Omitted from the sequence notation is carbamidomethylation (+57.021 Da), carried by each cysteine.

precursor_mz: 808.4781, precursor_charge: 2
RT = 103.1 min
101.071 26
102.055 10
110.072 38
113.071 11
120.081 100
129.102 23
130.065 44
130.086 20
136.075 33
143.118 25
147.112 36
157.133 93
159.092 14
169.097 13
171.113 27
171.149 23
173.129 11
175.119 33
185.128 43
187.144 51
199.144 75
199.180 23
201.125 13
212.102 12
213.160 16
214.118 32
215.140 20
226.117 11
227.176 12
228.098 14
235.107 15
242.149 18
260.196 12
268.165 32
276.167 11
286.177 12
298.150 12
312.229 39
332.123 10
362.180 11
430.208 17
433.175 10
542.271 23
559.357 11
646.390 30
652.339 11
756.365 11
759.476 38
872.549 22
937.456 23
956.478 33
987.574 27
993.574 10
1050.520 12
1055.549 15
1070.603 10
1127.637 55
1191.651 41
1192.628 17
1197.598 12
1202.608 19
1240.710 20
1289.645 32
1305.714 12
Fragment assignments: 175.119 is y1 +R; 276.167 is y2 +T; 559.357 is y5 +ALV; 646.390 is y6 +S; 759.476 is y7 +L; 872.549 is y8 +I; 987.574 is y9 +D; 1191.651 is y11 +GM(ox); 199.144 is b2 +VV; 312.229 is b3 +L; 1127.637 is y11-64; 171.149 is a2; 433.175 is internal-LGM(ox)D
Best hit: VVLLGM(ox)DILSALVTR - 99%
Chemical formula: C72H130N18O21S
Bonds covered: 10 of 14
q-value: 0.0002
Source protein: CLIP-associating protein 1 (CLASP1, Q7Z460)
Position in protein: 66-80
Taxon: Homo sapiens
Observed mass: 1614.942 Da
Order taken from the database: G5-M6, A11-V13

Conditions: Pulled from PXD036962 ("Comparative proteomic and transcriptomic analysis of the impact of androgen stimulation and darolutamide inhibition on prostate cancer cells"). The sample under study is from Homo sapiens. Sample conditions: strain: VCaP; material: prostate cancer cell line. Proteolysis: trypsin. The instrument was Q Exactive Plus, and the fragmentation method was HCD.